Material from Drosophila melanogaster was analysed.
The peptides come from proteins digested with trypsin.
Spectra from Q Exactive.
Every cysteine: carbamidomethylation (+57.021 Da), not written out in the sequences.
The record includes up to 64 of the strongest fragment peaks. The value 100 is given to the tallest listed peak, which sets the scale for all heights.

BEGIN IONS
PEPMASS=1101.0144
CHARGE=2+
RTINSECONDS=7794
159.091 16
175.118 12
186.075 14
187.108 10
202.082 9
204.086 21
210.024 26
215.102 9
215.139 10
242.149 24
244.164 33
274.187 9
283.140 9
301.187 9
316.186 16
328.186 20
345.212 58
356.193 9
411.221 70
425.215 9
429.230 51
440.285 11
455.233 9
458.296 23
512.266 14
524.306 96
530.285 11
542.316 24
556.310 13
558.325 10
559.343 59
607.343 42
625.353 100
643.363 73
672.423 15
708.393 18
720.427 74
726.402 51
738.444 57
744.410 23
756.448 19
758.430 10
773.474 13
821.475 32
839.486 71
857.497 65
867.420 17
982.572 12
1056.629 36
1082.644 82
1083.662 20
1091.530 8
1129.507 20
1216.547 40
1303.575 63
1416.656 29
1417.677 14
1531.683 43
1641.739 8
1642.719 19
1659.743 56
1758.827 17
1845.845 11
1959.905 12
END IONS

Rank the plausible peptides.
  LQNSVQDLSSFDEYATEVR (prob. 90%)

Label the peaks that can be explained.
175.118: y1, 274.187: y2, 867.420: y7, 1129.507: y9, 1216.547: y10, 1303.575: y11, 1416.656: y12, 1531.683: y13, 1659.743: y14, 1758.827: y15, 1845.845: y16, 1959.905: y17, 242.149: b2, 356.193: b3, 1641.739: y14-H2O, 1642.719: y14-NH3, 425.215: b4-H2O

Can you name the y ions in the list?
y1, y2, y7, y9, y10, y11, y12, y13, y14, y15, y16 and y17.

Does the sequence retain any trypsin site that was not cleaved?
Count: 0.

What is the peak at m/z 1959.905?
m/z: 1959.905 | Ion: y17 | Description: the last 17 residues (NSVQDLSSFDEYATEVR), charge 1+